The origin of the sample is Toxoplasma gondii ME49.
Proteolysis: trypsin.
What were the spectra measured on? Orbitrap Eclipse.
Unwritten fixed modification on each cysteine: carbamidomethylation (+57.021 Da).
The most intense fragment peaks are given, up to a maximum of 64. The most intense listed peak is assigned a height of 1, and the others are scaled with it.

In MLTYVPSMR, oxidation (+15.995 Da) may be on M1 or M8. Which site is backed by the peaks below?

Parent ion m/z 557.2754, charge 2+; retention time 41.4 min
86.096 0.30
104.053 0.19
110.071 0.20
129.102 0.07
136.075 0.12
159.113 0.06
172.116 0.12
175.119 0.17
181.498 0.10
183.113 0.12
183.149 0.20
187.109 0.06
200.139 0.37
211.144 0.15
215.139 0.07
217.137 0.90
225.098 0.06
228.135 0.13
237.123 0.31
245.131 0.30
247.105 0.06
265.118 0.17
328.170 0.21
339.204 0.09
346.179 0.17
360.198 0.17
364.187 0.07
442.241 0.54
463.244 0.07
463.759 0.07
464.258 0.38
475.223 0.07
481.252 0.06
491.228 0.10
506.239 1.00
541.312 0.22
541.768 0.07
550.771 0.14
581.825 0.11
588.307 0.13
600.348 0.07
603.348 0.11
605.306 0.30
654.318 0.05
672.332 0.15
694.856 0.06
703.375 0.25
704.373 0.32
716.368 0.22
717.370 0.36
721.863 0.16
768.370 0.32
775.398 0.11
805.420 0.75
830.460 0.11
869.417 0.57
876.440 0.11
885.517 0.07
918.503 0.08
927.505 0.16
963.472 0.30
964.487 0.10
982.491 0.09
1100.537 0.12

MLTYVPSM(ox)R, with M8 as the site. Fits M8, not M1: y4 at 506.239, y6 at 768.370 and y7 at 869.417.

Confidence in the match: 0.99
Ions assigned: 175.119 y1, 506.239 y4, 605.306 y5, 768.370 y6, 869.417 y7, 245.131 b2, 346.179 b3, 442.241 y4-CH4SO, 541.312 y5-CH4SO, 704.373 y6-CH4SO, 805.420 y7-CH4SO, 918.503 y8-CH4SO, 964.487 y8-H2O, 328.170 b3-H2O, 491.228 b4-H2O, 217.137 a2, 364.187 internal-TYV, 86.096 immonium L/I, 104.053 immonium M, 136.075 immonium Y